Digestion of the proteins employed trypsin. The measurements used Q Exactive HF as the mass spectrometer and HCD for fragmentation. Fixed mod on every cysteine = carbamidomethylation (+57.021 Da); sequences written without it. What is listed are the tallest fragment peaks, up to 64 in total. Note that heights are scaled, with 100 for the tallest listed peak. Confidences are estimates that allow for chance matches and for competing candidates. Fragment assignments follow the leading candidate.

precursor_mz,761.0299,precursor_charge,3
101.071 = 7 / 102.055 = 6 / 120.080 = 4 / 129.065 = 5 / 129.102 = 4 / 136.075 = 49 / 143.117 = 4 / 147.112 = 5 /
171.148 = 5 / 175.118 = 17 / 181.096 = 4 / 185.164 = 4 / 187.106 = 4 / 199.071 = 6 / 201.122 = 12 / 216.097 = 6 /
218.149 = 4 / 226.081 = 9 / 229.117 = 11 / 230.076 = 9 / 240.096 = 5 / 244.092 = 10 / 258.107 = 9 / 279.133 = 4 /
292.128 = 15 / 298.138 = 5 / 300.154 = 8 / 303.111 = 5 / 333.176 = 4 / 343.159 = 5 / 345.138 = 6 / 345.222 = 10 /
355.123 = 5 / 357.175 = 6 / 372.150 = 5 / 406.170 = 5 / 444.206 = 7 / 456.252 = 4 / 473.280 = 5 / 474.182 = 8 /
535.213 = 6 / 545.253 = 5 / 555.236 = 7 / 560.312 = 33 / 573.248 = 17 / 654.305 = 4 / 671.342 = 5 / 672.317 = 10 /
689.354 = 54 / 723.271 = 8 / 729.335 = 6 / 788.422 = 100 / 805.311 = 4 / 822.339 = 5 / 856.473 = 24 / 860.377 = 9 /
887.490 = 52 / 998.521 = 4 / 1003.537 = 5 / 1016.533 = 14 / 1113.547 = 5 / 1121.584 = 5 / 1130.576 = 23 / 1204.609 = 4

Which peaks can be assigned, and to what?
y1 +R (175.118); y3 +GI (345.222); y4 +Q (473.280); y5 +S (560.312); y6 +E (689.354); y7 +V (788.422); y8 +V (887.490); y9 +E (1016.533); y10 +N (1130.576); b2 +VS (187.106); b4 +EQ (444.206); b5 +E (573.248); b6 +V (672.317); b7 +G (729.335); b8 +M (860.377); y4-NH3 (456.252); y6-H2O (671.342); y9-H2O (998.521); y10-NH3 (1113.547); b3-H2O (298.138); b5-H2O (555.236); b6-H2O (654.305); a5 (545.253); EV-CO internal (201.122); SQ internal (216.097); NE-H2O internal (226.081); EV internal (229.117); EQ-H2O internal (240.096); NE internal (244.092); EQ internal (258.107); YQ internal (292.128); NEV internal (343.159); SEQ internal (345.138); QEV internal (357.175); QNE internal (372.150); YQN internal (406.170); SEQE internal (474.182); YQNE internal (535.213); Q immonium (101.071); E immonium (102.055); Y immonium (136.075)

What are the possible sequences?
VSEQEVGMYQNEVVESQGIR (near certain)

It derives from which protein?
indole-3-glycerol-phosphate synthase (AT9943_LOCUS21613, A0A7G2FGM4, Arabidopsis thaliana), residues 162 to 181; the same sequence is also encoded elsewhere (other genes: 1).

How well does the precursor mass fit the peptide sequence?
Expected m/z 761.0304; deviation -0.6 ppm.

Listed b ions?
b2, b4, b5, b6, b7 and b8.